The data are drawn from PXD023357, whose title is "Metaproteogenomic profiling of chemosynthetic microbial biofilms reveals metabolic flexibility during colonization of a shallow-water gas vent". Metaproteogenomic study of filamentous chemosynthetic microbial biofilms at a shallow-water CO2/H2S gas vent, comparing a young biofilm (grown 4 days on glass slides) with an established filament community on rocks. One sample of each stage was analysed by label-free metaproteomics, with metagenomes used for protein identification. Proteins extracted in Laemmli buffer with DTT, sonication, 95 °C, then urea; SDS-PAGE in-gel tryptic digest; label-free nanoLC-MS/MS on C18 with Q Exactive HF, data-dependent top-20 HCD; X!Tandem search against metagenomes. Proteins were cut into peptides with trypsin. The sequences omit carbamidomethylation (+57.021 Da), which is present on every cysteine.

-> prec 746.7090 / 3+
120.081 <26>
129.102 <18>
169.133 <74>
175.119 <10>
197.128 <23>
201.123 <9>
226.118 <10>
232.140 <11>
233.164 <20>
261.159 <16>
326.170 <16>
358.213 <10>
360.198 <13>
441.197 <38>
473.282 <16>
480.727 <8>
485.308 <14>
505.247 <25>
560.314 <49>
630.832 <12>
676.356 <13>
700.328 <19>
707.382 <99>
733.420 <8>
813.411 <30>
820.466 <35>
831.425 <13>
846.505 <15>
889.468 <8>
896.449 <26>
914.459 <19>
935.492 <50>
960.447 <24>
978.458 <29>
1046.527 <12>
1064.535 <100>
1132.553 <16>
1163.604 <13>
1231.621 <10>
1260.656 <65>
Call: ETDKPFLM[Oxidation]PVEDIFSIQGR
Reliability: near certain, 99%
Lower-ranked matches: none close
Mods: oxidation on M8; Calculated mass: 2237.1038 Da; Precursor error: +0.6 ppm; Bonds covered: 12 of 18; Order taken from the database: E1-L7
Annotated peaks:
m/z 175.119: y(1)
m/z 232.140: y(2)
m/z 360.198: y(3)
m/z 473.282: y(4)
m/z 560.314: y(5)
m/z 707.382: y(6)
m/z 820.466: y(7)
m/z 935.492: y(8)
m/z 1064.535: y(9)
m/z 1163.604: y(10)
m/z 1260.656: y(11)
m/z 630.832: y(11)^2
m/z 831.425: b(7)
m/z 978.458: b(8)
m/z 1046.527: y(9)-18
m/z 700.328: b(6)-18
m/z 813.411: b(7)-18
m/z 914.459: b(8)-64
m/z 960.447: b(8)-18
m/z 480.727: b(8)-18^2
m/z 169.133: internal-PV-28
m/z 197.128: internal-PV
m/z 201.123: internal-SI
m/z 233.164: internal-FL-28
m/z 261.159: internal-FL
m/z 326.170: internal-PVE
m/z 358.213: internal-PFL
m/z 441.197: internal-PVED
m/z 505.247: internal-PFLM[Oxidation]
m/z 120.081: imm(F)